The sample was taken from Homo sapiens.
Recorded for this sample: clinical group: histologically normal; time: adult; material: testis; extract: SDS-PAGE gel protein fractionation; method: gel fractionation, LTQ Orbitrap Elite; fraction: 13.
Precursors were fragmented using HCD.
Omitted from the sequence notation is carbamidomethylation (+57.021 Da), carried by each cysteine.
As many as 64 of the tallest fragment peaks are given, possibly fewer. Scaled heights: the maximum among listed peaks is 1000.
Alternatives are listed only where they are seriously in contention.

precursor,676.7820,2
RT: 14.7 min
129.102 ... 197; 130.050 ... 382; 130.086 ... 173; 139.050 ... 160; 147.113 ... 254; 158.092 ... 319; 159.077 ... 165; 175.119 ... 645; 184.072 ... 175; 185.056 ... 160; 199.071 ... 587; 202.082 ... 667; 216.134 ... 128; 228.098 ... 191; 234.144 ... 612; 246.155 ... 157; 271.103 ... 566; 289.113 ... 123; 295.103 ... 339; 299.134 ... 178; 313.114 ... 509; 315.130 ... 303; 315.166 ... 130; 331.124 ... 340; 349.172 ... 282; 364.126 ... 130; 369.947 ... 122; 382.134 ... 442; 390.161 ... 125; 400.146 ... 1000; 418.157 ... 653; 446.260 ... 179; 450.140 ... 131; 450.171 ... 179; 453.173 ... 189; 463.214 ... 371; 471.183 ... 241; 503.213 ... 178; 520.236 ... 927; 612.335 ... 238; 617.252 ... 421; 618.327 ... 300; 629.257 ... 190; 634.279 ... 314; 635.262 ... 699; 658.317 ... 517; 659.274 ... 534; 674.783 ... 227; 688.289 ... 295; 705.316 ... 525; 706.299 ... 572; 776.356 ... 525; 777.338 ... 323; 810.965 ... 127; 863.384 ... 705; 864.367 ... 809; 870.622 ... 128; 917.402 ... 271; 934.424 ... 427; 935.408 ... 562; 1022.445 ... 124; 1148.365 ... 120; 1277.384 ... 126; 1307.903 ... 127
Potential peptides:
1. (carb)-SSNSASAANGNDSK (90%)
Error: -7.8 ppm; Cleavages seen: 10 of 13; Species: Homo sapiens; Order not fixed by the main ion series: S1-S4
Fragment ions: 520.236 -> y5, 863.384 -> y9, 234.144 -> y2, 271.103 -> int SNS-H2O, 705.316 -> y7, 776.356 -> y8, 934.424 -> y10, 617.252 -> y6-NH3, 463.214 -> y4, 634.279 -> y6, 688.289 -> y7-NH3, 349.172 -> y3, 917.402 -> y10-NH3, 147.113 -> y1, 129.102 -> y1-H2O, 503.213 -> y5-NH3, 130.086 -> y1-NH3, 216.134 -> y2-H2O, 289.113 -> int SNS